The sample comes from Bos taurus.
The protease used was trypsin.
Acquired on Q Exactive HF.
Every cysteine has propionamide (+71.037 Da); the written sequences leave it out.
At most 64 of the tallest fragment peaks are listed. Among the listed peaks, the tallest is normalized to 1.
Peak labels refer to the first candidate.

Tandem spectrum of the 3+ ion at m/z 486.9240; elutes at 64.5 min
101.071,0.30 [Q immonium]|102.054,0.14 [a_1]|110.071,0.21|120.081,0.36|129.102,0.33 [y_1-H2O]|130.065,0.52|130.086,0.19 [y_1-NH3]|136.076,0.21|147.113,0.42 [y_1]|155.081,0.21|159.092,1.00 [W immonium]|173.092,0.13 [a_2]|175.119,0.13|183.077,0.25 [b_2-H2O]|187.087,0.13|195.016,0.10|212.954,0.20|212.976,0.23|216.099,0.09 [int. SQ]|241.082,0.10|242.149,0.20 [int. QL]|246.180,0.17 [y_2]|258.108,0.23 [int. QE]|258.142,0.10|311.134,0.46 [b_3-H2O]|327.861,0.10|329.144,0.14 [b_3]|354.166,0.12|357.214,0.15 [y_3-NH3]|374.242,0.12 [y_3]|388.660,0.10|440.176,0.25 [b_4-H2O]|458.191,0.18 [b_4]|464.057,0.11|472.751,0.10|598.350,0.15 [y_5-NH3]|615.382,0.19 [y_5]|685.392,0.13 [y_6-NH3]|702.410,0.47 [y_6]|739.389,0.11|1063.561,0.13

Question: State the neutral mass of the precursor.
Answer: With 1.00728 as the proton mass, (m/z − 1.00728) × 3 = 1457.750 Da.

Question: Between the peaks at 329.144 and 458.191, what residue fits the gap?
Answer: The peaks are 129.047 apart, matching glutamate (E) with residue mass 129.043.

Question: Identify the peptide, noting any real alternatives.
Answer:
- EAQELWSQLQVK, secure, 99%

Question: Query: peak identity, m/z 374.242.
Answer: m/z 374.242 corresponds to y_3, i.e. the last 3 residues (QVK), charge 1+.

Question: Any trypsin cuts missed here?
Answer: No missed cleavages.

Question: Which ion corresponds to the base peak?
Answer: m/z 159.092 = W immonium; the immonium ion of tryptophan.

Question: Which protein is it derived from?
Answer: protein-ribulosamine 3-kinase (FN3K, A0AAA9TNS6), residues 188 to 199.